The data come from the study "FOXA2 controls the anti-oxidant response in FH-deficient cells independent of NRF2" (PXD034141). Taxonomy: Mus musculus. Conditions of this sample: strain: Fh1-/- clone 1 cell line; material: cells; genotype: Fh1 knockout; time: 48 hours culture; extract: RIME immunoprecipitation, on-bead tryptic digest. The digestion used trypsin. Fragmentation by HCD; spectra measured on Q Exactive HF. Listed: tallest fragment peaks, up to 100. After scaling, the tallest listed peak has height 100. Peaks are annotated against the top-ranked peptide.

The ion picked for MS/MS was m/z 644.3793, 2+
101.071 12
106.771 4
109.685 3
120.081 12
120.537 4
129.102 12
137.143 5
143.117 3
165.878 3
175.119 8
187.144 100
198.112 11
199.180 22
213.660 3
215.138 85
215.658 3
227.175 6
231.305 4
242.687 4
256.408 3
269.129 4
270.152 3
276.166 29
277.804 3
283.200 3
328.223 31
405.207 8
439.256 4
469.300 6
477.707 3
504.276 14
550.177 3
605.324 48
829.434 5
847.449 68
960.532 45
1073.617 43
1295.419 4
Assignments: y1 (175.119), y2 (276.166), y3 (405.207), y4 (504.276), y5 (605.324), y6 (847.449), y7 (960.532), y8 (1073.617), b2 (215.138), b3 (328.223), y6-18 (829.434), a2 (187.144), internal LL-28 (199.180), internal LL (227.175), internal LIK(glut) (469.300)
Proposed sequence: TLLIK(glut)TVETR 90%
Share of listed intensity explained: 82%; Bond coverage: 8 of 9; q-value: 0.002; Taxon: Mus musculus; Measured neutral mass: 1286.744 Da; Residues the ladder does not order: T1-L2